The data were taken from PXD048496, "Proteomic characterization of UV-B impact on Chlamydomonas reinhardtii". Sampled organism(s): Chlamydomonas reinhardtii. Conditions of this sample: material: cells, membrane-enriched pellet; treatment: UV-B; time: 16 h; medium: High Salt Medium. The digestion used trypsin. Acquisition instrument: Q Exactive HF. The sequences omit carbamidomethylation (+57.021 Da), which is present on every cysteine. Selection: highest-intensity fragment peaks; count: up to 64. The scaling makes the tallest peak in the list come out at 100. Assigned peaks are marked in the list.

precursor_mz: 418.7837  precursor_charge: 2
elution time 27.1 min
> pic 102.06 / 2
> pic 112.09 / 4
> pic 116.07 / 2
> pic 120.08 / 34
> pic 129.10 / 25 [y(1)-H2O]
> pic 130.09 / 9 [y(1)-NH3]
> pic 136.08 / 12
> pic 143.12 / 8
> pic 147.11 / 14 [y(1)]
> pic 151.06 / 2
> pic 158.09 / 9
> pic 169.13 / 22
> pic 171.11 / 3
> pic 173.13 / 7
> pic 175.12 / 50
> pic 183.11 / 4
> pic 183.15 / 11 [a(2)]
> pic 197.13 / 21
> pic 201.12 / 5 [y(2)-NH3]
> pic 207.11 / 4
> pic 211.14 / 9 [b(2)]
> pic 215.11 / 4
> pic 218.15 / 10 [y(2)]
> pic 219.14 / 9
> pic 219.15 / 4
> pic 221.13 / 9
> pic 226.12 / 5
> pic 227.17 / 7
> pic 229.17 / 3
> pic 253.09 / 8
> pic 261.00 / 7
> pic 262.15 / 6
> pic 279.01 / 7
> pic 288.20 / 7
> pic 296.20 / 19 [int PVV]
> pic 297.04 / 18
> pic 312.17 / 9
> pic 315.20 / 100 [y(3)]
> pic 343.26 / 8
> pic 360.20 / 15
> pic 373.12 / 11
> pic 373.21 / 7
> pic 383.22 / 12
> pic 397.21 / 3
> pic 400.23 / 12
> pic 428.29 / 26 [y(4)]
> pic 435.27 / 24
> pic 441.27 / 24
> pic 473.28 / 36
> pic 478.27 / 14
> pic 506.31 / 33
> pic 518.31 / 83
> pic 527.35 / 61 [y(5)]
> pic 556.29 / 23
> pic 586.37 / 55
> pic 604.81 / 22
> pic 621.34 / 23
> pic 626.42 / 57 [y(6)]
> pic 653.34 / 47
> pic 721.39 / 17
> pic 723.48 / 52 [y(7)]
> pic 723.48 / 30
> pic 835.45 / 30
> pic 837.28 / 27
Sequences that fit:
* LPVVLPAK (99%)
PTMs: none
Molecular formula: C41H73N9O9
Monoisotopic mass: 835.5531 Da
Share of listed intensity explained: 32%
Cleavages seen: 7 of 7
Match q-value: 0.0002
Protein match: CBM20 domain-containing protein (CHLRE_09g394547v5, A0A2K3DEF9)
Precursor neutral mass: 835.553 Da